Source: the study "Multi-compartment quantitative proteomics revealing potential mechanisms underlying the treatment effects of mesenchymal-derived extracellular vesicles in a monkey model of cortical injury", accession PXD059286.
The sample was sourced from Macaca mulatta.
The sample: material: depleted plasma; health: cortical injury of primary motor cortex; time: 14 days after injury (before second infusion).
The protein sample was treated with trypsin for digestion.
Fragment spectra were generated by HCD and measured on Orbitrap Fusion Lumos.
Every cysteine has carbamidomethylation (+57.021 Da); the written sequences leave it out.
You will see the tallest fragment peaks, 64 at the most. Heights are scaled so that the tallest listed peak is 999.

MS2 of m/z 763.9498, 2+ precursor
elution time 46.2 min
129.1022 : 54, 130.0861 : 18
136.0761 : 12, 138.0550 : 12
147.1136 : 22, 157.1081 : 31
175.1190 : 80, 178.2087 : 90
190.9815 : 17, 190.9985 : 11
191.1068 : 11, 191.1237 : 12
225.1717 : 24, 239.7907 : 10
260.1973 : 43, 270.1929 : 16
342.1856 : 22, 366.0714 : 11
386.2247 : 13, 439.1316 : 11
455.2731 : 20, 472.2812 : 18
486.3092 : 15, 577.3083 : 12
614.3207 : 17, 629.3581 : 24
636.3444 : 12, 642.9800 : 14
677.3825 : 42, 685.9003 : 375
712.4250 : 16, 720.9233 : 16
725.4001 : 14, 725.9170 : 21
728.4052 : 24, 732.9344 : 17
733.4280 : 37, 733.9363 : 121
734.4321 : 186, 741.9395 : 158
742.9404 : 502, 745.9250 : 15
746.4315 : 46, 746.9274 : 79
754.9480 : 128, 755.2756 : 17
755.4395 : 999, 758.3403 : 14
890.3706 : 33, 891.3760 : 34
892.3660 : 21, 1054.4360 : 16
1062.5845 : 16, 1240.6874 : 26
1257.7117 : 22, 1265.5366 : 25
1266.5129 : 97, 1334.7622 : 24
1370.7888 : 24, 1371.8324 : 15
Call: RIPLRYPNAGLTR, probability 90%
Modified residues: none; Monoisotopic mass: 1525.8841 Da; Precursor error: +0.6 ppm; Backbone bonds with an ion: 4 of 12; Species: Macaca mulatta; Order taken from the database: P3-Y6, P7-T12
What each peak is:
  136.08 immonium Y
  157.11 y1-H2O
  175.12 y1
  270.19 b2
  614.32 y6-NH3
  629.36 y11^2
  677.38 y12-NH3^2
  685.90 y12^2
  728.41 y7
  754.95 precursor-H2O^2
  755.44 precursor-NH3^2
  1240.69 y11-NH3
  1257.71 y11
  1334.76 b12-H2O
  1370.79 y12